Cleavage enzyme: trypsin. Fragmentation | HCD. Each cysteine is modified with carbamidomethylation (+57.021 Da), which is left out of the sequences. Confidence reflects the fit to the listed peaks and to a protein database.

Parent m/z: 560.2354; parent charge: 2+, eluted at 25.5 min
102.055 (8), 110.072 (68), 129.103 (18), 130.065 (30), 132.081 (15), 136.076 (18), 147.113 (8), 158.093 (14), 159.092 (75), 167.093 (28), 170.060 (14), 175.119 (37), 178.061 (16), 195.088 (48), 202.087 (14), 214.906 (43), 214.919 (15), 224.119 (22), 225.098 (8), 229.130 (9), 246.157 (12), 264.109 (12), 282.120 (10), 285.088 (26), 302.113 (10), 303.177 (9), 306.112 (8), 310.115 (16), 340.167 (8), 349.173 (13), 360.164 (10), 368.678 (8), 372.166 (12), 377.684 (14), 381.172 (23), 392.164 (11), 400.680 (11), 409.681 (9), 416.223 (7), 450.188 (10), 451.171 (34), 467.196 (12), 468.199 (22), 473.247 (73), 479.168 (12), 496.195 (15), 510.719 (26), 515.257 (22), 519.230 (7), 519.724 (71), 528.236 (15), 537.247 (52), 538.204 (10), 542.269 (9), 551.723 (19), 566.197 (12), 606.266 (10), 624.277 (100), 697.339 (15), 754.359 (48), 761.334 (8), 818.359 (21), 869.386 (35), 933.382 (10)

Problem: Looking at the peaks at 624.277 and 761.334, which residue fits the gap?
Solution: A difference of 137.057 is observed; it matches histidine (H), residue mass 137.059.

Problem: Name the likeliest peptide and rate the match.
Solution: WDGHSGSM[Oxidation]AR
Estimated confidence: secure, 99%

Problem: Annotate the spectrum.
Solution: 175.12 -> y1; 246.16 -> y2; 537.25 -> y5; 624.28 -> y6; 761.33 -> y7; 381.17 -> y7 2+; 818.36 -> y8; 409.68 -> y8 2+; 933.38 -> y9; 467.20 -> y9 2+; 302.11 -> b2; 496.20 -> b4; 158.09 -> y1-NH3; 229.13 -> y2-NH3; 416.22 -> y4-CH4SO; 473.25 -> y5-CH4SO; 519.23 -> y5-H2O; 606.27 -> y6-H2O; 697.34 -> y7-CH4SO; 349.17 -> y7-CH4SO 2+; 372.17 -> y7-H2O 2+; 754.36 -> y8-CH4SO; 377.68 -> y8-CH4SO 2+; 400.68 -> y8-H2O 2+; 869.39 -> y9-CH4SO; 468.20 -> a4; 528.24 -> prec-CH4SO 2+; 551.72 -> prec-NH3 2+; 264.11 -> int. GHS-H2O; 282.12 -> int. GHS; 306.11 -> int. SM[Oxidation]A; 310.12 -> int. DGH; 110.07 -> immonium H; 159.09 -> immonium W

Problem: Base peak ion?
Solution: The annotation at m/z 624.277 is y6, which stands for the last 6 residues (SGSMAR), charge 1+.